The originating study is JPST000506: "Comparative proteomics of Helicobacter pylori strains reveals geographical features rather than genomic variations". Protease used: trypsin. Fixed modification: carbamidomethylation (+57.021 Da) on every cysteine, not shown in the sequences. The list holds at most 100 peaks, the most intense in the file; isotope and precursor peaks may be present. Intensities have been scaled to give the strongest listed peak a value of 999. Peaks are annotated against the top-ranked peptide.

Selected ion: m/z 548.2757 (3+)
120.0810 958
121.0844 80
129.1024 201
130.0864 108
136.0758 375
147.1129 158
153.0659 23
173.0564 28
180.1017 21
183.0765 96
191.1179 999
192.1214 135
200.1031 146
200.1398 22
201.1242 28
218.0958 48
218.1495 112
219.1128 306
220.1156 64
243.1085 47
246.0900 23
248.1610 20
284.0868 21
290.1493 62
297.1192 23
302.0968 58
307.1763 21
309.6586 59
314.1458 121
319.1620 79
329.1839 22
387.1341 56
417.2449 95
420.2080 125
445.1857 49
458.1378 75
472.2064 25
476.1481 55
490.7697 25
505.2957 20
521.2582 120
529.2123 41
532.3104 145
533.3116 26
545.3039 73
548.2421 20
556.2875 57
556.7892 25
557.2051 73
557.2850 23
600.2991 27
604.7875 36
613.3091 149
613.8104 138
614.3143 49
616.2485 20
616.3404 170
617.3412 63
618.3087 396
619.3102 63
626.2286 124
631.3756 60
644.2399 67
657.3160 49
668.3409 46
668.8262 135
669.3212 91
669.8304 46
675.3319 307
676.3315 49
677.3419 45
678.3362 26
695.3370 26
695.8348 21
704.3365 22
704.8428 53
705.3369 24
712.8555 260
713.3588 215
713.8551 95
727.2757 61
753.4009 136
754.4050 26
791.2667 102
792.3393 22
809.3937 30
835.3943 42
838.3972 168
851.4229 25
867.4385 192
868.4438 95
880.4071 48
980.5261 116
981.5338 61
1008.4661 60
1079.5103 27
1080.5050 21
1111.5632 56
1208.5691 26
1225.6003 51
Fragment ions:
immonium F	120.0810
immonium F 13C	121.0844
y1-H2O	129.1024
y1-NH3	130.0864
y1	147.1129
a2	191.1179
a2 13C	192.1214
int(AQ)	200.1031
y2-H2O	200.1398
y2-NH3	201.1242
int(NM-CO)	218.0958
y2	218.1495
b2	219.1128
b2 13C	220.1156
int(QN)	243.1085
int(NM)	246.0900
b3	290.1493
int(AQN)	314.1458
y3-NH3	329.1839
y4	417.2449
int(AQNM)	445.1857
y9^2+	490.7697
y5	545.3039
y10^2+	556.2875
y10^2+ 13C	556.7892
b11-H2O^2+	604.7875
y11^2+	613.3091
y11^2+ 13C	613.8104
y11^2+ 13C2	614.3143
y6	616.3404
y6 13C	617.3412
y12-NH3^2+	668.8262
b13-H2O^2+	704.3365
y13^2+	712.8555
y13^2+ 13C	713.3588
y13^2+ 13C2	713.8551
y7	753.4009
y7 13C	754.4050
y8	867.4385
y8 13C	868.4438
y9	980.5261
y9 13C	981.5338
y10	1111.5632
b11-H2O	1208.5691
y11	1225.6003
Putative peptide: AFAQNMLNHAQAQAK
Assignment confidence: 0.99
Alternatives: none close
Modified residues: none
Elemental formula: C70H111N23O21S
Share of listed intensity explained: 62%
Backbone bonds with an ion: 12 of 14
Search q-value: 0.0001
Neutral mass: 1641.805 Da